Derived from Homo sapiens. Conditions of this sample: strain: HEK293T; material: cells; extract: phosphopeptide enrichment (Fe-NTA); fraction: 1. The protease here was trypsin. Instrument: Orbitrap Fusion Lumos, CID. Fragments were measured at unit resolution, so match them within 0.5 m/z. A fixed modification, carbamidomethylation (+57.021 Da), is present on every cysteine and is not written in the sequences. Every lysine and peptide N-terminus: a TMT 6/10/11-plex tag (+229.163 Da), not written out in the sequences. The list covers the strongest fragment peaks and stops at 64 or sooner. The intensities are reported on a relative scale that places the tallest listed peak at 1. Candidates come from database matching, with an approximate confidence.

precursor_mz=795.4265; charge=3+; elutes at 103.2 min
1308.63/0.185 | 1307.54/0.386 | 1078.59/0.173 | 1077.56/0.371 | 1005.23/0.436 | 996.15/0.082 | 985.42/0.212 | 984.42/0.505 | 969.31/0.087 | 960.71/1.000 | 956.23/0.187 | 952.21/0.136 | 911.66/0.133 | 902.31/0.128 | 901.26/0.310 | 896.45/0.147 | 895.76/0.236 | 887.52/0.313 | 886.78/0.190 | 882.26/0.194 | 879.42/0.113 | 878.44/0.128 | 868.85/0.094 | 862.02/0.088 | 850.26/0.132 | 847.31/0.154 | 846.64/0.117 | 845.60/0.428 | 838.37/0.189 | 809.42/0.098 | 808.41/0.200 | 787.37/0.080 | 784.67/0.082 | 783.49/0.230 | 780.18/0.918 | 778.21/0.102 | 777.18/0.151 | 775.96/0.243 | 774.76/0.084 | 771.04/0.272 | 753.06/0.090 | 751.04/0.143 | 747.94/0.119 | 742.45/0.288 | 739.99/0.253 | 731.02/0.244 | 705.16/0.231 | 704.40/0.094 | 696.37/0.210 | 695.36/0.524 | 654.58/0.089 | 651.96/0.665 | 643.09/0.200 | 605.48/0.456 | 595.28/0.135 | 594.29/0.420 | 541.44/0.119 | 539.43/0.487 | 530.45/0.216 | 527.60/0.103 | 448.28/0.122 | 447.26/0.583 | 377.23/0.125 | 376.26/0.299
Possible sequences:
1) FPSSGPVT[Phospho]PQPTALTFAK	0.90
Modified residues: phosphorylation on T8
Error: -0.7 ppm
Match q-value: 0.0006
Observed mass: 2383.258 Da
Stretches of unproven order: F1-S4, G5-V7, P9-Q10, P11-A13
Fragment matches:
1308.63/0.185 = b_10+ iso1 | 1307.54/0.386 = b_10+ | 1078.59/0.173 = y_8+ iso1 | 1077.56/0.371 = y_8+ | 1005.23/0.436 = b_17++ | 996.15/0.082 = ? | 985.42/0.212 = b_8-H3PO4+ iso1 | 984.42/0.505 = b_8-H3PO4+ | 969.31/0.087 = b_16++ | 960.71/1.000 = ? | 956.23/0.187 = b_17-H3PO4++ or y_16++ | 952.21/0.136 = ? | 911.66/0.133 = ? | 902.31/0.128 = ? | 901.26/0.310 = ? | 896.45/0.147 = ? | 895.76/0.236 = ? | 887.52/0.313 = ? | 886.78/0.190 = ? | 882.26/0.194 = ? | 879.42/0.113 = ? | 878.44/0.128 = ? | 868.85/0.094 = y_14++ | 862.02/0.088 = ? | 850.26/0.132 = ? | 847.31/0.154 = ? | 846.64/0.117 = ? | 845.60/0.428 = b_14++ | 838.37/0.189 = ? | 809.42/0.098 = y_5+ iso1 | 808.41/0.200 = y_5+ | 787.37/0.080 = ? | 784.67/0.082 = ? | 783.49/0.230 = ? | 780.18/0.918 = ? | 778.21/0.102 = ? | 777.18/0.151 = ? | 775.96/0.243 = ? | 774.76/0.084 = ? | 771.04/0.272 = ? | 753.06/0.090 = ? | 751.04/0.143 = ? | 747.94/0.119 = ? | 742.45/0.288 = y_11++ | 739.99/0.253 = b_13-H3PO4++ | 731.02/0.244 = ? | 705.16/0.231 = ? | 704.40/0.094 = b_12-H3PO4++ | 696.37/0.210 = y_4+ iso1 | 695.36/0.524 = y_4+ | 654.58/0.089 = b_10++ | 651.96/0.665 = y_10++ | 643.09/0.200 = ? | 605.48/0.456 = b_10-H3PO4++ | 595.28/0.135 = y_3+ iso1 | 594.29/0.420 = y_3+ | 541.44/0.119 = b_9-H3PO4++ | 539.43/0.487 = y_8++ | 530.45/0.216 = ? | 527.60/0.103 = ? | 448.28/0.122 = y_2+ iso1 | 447.26/0.583 = y_2+ | 377.23/0.125 = ? | 376.26/0.299 = y_1+